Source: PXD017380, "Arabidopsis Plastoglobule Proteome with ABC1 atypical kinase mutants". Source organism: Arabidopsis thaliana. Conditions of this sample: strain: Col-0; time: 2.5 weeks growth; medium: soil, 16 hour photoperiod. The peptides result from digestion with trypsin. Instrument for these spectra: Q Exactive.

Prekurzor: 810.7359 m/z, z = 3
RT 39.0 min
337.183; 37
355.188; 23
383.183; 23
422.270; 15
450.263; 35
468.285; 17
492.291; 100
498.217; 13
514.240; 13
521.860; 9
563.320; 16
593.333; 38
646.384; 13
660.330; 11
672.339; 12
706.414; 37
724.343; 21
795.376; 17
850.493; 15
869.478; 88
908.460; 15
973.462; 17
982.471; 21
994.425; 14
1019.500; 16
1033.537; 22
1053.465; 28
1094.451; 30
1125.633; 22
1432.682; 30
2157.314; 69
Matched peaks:
- y4, 492.291
- y5, 593.333
- y6, 706.414
- y7, 869.478
- b5, 468.285
- y12-NH3, 1432.682
- y17-NH3++, 973.462
- b4-H2O, 337.183
- b5-H2O, 450.263
- b7-H2O, 646.384
Rank 1: GPVTIPVGEMSESNYYLTPTFK - 60%
Measured neutral mass: 2429.186 Da